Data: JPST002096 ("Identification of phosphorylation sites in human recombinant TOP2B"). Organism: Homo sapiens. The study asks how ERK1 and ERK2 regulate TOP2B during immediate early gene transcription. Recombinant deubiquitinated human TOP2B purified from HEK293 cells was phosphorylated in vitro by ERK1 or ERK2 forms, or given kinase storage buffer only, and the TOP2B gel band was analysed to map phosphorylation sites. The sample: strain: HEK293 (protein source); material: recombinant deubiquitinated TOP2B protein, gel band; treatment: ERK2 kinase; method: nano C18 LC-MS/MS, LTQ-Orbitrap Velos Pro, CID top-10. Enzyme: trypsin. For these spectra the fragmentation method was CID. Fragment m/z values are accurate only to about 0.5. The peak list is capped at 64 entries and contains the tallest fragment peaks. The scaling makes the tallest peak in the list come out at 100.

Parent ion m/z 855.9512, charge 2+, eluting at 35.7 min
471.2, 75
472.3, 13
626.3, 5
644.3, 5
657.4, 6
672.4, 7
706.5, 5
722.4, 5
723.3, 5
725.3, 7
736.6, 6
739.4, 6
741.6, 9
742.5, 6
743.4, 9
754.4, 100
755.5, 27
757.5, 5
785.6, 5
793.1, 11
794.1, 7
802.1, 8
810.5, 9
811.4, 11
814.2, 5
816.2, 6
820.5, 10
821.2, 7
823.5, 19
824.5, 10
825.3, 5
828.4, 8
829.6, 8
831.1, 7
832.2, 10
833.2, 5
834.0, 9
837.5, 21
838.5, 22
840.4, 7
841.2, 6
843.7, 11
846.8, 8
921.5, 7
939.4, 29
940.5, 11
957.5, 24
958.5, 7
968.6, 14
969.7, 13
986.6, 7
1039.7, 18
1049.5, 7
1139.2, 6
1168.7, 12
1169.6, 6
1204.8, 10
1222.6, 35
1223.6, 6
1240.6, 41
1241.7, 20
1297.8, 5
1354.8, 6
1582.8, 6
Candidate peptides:
* VEGAGEEALTPSVPINK [99%]
Formula: C74H123N19O27; Monoisotopic mass: 1709.8836 Da; Precursor error: +2.5 ppm; Explained intensity: 66%; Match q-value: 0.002; Protein match: DNA topoisomerase 2-beta (TOP2B, Q02880); Location: 1283-1299; Neutral mass: 1709.888 Da; Order taken from the database: V1-A4, L9-T10, S12-V13, P14-K17
Fragment assignments: 471.2 = y4 | 657.4 = y6 | 754.4 = y7 | 968.6 = y9 | 1039.7 = y10 | 1168.7 = y11 | 1297.8 = y12 | 1354.8 = y13 | 672.4 = b7 | 743.4 = b8 | 957.5 = b10 | 1240.6 = b13 | 736.6 = y7-H2O | 837.5 = y8-H2O | 725.3 = b8-H2O | 939.4 = b10-H2O | 1222.6 = b13-H2O | 644.3 = a7 | 828.4 = a9 | 838.5 = b9-H2O or y8-NH3 | 472.3 = y4 isotope | 755.5 = y7 isotope | 940.5 = b10-H2O isotope | 958.5 = b10 isotope | 1169.6 = y11 isotope | 1223.6 = b13-H2O isotope | 1241.7 = b13 isotope